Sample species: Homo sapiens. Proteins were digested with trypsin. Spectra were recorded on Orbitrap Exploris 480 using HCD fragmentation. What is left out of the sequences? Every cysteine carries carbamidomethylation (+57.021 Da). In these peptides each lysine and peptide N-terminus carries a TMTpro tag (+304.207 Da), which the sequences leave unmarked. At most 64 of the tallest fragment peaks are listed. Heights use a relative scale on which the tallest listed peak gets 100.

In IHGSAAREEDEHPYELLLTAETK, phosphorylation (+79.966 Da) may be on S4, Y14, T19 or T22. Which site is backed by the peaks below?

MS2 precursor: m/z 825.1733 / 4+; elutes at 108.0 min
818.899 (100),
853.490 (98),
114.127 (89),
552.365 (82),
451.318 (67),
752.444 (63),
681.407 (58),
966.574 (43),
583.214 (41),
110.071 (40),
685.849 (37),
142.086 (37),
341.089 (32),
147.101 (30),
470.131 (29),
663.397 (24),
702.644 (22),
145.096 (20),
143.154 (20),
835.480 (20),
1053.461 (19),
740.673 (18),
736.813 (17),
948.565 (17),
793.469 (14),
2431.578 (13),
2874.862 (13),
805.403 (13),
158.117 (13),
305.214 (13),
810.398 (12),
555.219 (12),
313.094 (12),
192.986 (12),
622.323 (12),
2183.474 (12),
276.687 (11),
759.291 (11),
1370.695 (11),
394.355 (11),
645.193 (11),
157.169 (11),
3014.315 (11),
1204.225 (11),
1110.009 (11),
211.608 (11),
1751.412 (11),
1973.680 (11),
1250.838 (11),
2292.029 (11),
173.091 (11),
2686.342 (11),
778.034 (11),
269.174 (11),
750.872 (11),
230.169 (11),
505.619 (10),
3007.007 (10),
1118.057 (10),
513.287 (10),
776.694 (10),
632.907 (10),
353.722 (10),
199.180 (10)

Modified at Y14: IHGSAAREEDEHPY[Phospho]ELLLTAETK. Putting the modification on Y14 matches b15+++ at 702.644, y5 at 853.490 and y6 at 966.574; putting it on T19 does not. Agreement with y2 at 552.365, y5 at 853.490 and y6 at 966.574 is found for Y14 but not for T22. The site that agrees with b10++ at 685.849, b12++ at 818.899 and b10 at 1370.695 is Y14 and not S4.

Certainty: 0.99
Matched peaks: 818.899 -> b12++ | 853.490 -> y5 | 552.365 -> y2 | 451.318 -> y1 | 752.444 -> y4 | 681.407 -> y3 | 966.574 -> y6 | 583.214 -> PY[Phospho]EL internal | 110.071 -> H immonium | 685.849 -> b10++ | 341.089 -> PY[Phospho] internal | 470.131 -> PY[Phospho]E internal | 663.397 -> y3-H2O | 702.644 -> b15+++ | 145.096 -> TA-CO internal | 835.480 -> y5-H2O | 1053.461 -> b15++ | 948.565 -> y6-H2O | 305.214 -> tag ion | 313.094 -> PY[Phospho]-CO internal | 276.687 -> y2++ | 1370.695 -> b10 | 1110.009 -> b16++ | 173.091 -> TA internal | 778.034 -> b17+++ | 269.174 -> b2-H2O++